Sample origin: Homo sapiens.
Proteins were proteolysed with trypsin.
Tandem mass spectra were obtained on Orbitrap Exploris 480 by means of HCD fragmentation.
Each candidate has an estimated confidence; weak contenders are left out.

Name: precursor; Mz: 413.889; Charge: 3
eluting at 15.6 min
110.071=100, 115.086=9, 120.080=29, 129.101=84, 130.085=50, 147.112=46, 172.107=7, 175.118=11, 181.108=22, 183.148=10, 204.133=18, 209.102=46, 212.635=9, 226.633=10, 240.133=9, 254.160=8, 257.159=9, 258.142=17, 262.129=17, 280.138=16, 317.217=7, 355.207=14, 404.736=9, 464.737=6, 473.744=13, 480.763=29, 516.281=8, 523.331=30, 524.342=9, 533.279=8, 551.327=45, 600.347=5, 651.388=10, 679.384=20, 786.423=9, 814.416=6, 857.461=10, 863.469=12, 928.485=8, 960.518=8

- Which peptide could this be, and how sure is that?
  1. HAAPSQRPTFK [99%]

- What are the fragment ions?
  imm(H) 110.071
imm(F) 120.080
y1-H2O 129.101
y1-NH3 130.085
y1 147.112
a2 181.108
b2 209.102
AAP internal 240.133
RP internal 254.160
b3-H2O 262.129
b3 280.138
RPT internal 355.207
b9-H2O^2+ 464.737
b9^2+ 473.744
y8^2+ 480.763
y9^2+ 516.281
y7 863.469
y8 960.518

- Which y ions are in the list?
  y1, y7, y8 and y9.

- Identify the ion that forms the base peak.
  m/z 110.071, ion imm(H), the immonium ion of histidine.